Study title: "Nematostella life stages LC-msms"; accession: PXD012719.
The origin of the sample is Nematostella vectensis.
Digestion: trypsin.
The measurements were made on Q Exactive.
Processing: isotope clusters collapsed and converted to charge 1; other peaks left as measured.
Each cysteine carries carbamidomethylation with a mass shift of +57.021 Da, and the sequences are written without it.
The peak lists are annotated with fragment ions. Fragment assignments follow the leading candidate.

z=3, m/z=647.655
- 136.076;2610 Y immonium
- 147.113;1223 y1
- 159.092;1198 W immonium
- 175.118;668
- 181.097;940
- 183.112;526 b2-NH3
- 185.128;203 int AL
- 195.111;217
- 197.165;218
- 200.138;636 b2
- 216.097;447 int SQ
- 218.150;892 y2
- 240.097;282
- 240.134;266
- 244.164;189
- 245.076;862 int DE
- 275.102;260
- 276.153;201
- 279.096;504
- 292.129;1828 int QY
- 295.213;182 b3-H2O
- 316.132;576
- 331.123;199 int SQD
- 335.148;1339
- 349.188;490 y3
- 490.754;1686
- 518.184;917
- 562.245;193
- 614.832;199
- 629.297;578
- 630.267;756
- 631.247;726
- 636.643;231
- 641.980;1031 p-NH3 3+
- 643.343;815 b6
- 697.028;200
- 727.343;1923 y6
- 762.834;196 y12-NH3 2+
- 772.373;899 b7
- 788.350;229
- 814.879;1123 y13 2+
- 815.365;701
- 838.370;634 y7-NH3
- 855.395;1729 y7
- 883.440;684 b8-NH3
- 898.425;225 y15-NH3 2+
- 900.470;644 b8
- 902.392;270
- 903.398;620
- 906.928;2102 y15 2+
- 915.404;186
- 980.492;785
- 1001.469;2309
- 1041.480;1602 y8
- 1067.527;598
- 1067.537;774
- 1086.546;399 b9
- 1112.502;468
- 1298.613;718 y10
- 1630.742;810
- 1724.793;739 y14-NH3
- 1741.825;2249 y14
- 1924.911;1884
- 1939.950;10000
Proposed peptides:
1. KALSQDEKWQSQYMAK: almost certain, 99%
PTMs: none
Calculated monoisotopic mass: 1939.9462 Da
Intensity explained: 49%
Organism: Nematostella vectensis
Measured neutral mass: 1939.943 Da